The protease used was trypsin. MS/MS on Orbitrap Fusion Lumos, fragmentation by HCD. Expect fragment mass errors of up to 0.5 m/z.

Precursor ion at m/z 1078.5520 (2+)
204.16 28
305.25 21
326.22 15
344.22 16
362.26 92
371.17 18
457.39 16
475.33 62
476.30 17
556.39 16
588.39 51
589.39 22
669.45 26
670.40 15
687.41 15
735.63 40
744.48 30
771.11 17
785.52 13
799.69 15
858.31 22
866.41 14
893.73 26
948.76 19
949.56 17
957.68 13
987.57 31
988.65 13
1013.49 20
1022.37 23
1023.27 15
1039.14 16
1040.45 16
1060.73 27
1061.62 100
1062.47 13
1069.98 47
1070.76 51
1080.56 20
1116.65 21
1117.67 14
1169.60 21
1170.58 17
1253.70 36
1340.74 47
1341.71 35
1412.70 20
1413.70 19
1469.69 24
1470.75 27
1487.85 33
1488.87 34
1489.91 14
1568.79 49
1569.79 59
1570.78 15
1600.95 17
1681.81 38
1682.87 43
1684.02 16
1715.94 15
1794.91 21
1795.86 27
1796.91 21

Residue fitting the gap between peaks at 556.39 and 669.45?
The spacing of 113.06 matches leucine or isoleucine (L/I), whose residue mass is 113.08.

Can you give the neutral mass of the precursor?
2155.089 Da, calculated as (m/z − 1.00728) × 2.

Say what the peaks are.
362.26 y4 | 475.33 y5 | 1569.79 b14 isotope | 588.39 y6 | 1568.79 b14 | 1340.74 y13 | 1069.98 precursor-18^2 | 1682.87 b15 isotope | 735.63 b13^2 or y14-18^2 | 1681.81 b15 | 1253.70 y12 | 1341.71 y13 isotope | 1488.87 y14 isotope | 1487.85 y14 | 987.57 y10 | 744.48 y8 | 204.16 y2 | 1795.86 b16 isotope | 1470.75 y14-17 | 669.45 b6 | 893.73 y17^2 | 1469.69 b13 | 858.31 y16^2 | 589.39 y6 isotope | 1116.65 y11 | 305.25 y3 | 1169.60 b10 | 1794.91 b16 | 1412.70 b12 | 1413.70 b12 isotope | 948.76 y18-18^2 | 371.17 b3 | 1600.95 y15 | 1170.58 b10 isotope | 476.30 y5 isotope | 1040.45 b9 | 344.22 y4-18 | 457.39 y5-18 | 556.39 b5 | 670.40 b6 isotope | 687.41 y7 | 1117.67 y11 isotope | 988.65 y10 isotope | 957.68 y18^2

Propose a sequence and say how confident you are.
LEQANLFSHENEGVIIGTGK
P(correct): 0.99